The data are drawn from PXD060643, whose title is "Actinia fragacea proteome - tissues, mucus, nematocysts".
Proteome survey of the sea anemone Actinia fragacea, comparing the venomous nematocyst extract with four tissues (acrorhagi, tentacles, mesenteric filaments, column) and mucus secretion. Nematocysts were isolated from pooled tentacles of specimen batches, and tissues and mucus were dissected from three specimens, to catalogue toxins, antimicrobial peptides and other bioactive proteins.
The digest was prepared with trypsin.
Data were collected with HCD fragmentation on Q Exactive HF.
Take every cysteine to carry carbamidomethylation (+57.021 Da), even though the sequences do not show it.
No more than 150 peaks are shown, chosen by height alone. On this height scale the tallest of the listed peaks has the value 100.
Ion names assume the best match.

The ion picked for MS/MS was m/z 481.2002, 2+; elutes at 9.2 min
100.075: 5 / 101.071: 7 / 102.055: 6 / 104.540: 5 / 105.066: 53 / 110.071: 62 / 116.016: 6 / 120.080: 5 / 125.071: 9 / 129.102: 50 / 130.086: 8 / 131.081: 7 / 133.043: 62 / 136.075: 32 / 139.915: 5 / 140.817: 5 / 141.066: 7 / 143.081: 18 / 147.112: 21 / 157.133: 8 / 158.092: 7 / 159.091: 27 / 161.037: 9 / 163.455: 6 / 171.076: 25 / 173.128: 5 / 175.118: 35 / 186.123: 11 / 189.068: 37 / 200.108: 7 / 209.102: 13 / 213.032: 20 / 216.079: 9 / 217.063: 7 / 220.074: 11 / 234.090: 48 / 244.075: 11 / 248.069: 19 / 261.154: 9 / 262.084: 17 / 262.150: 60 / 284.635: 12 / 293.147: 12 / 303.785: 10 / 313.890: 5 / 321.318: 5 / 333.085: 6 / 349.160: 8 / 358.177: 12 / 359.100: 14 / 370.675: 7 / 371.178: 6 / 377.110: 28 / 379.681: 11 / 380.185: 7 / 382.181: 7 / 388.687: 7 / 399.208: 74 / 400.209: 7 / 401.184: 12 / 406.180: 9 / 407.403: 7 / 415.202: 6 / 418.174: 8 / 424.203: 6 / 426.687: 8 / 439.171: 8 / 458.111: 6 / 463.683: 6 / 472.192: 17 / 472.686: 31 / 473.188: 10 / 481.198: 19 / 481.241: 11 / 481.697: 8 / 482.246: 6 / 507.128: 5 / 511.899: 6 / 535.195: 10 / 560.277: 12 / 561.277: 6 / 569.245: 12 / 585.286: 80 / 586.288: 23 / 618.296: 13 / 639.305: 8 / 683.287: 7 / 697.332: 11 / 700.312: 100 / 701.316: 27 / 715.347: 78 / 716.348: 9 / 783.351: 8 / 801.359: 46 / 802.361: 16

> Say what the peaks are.
175.118: y1, 262.150: y2, 399.208: y3, 585.286: y4, 293.147: y4++, 700.312: y5, 801.359: y6, 401.184: y6++, 262.084: b2, 377.110: b3, 158.092: y1-NH3, 382.181: y3-NH3, 284.635: y4-NH3++, 683.287: y5-NH3, 783.351: y6-H2O, 244.075: b2-H2O, 359.100: b3-H2O, 133.043: a1, 234.090: a2, 472.192: p-H2O++, 472.686: p-NH3++, 481.198: p++, 439.171: int. DWH, 110.071: immonium H, 159.091: immonium W, 400.209: y3 13C, 473.188: p-NH3++ 13C, 481.697: p++ 13C, 586.288: y4 13C, 701.316: y5 13C, 802.361: y6 13C

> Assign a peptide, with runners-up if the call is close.
CTDWHSR (0.99)